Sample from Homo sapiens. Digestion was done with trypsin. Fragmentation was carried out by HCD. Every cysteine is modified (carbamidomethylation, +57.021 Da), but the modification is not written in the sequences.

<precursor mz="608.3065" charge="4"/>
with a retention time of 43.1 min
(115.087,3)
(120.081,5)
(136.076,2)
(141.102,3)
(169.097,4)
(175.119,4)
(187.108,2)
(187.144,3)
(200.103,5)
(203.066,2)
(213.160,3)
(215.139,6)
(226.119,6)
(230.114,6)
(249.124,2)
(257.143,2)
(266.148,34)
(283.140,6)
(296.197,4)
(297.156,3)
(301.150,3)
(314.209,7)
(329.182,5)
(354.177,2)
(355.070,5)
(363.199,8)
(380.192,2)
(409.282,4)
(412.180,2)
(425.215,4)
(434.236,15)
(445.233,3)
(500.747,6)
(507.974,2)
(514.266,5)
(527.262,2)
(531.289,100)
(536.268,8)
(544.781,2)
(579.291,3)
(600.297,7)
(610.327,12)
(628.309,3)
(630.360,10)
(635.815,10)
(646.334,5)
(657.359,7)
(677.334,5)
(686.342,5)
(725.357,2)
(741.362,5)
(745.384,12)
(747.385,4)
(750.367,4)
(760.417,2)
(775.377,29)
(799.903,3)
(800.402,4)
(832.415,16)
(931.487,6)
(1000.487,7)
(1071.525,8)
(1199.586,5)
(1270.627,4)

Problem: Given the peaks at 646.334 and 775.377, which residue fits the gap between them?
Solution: The two peaks differ by 129.043; this matches glutamate (E), residue mass 129.043.

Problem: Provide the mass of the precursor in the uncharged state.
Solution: In daltons, 2429.197, from (m/z − 1.00728) × 4.

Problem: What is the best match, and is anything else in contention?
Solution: FTFHLEPQAQATQVSDVPATSR
Chance of being right: 99%

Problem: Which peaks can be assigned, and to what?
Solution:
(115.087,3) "n/a"
(120.081,5) "immonium F"
(136.076,2) "n/a"
(141.102,3) "int(PA-CO)"
(169.097,4) "int(PA)"
(175.119,4) "y1"
(187.108,2) "int(VS)"
(187.144,3) "n/a"
(200.103,5) "int(QA)"
(203.066,2) "int(SD)"
(213.160,3) "n/a"
(215.139,6) "n/a"
(226.119,6) "int(PQ)"
(230.114,6) "int(TQ)"
(249.124,2) "b2"
(257.143,2) "y5-H2O²⁺"
(266.148,34) "y5²⁺"
(283.140,6) "int(QAT-H2O)"
(296.197,4) "n/a"
(297.156,3) "int(PQA)"
(301.150,3) "int(QAT)"
(314.209,7) "n/a"
(329.182,5) "int(TQV)"
(354.177,2) "n/a"
(355.070,5) "n/a"
(363.199,8) "y3"
(380.192,2) "int(HLE)"
(409.282,4) "n/a"
(412.180,2) "n/a"
(425.215,4) "int(PQAQ)"
(434.236,15) "y4"
(445.233,3) "n/a"
(500.747,6) "b8²⁺"
(507.974,2) "n/a"
(514.266,5) "y5-NH3"
(527.262,2) "b9-H2O²⁺"
(531.289,100) "y5"
(536.268,8) "b9²⁺"
(544.781,2) "n/a"
(579.291,3) "n/a"
(600.297,7) "b10²⁺"
(610.327,12) "n/a"
(628.309,3) "n/a"
(630.360,10) "y6"
(635.815,10) "b11²⁺"
(646.334,5) "b5"
(657.359,7) "n/a"
(677.334,5) "b12-H2O²⁺"
(686.342,5) "b12²⁺"
(725.357,2) "n/a"
(741.362,5) "b13-H2O²⁺"
(745.384,12) "y7"
(747.385,4) "a6"
(750.367,4) "b13²⁺"
(760.417,2) "n/a"
(775.377,29) "b6"
(799.903,3) "b14²⁺"
(800.402,4) "b14²⁺ 13C"
(832.415,16) "y8"
(931.487,6) "y9"
(1000.487,7) "b8"
(1071.525,8) "b9"
(1199.586,5) "b10"
(1270.627,4) "b11"

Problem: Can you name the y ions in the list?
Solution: y1, y3, y4, y5, y6, y7, y8 and y9.

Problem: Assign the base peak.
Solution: The peak at m/z 531.289 is the ion y5, which here means the last 5 residues (PATSR), charge 1+.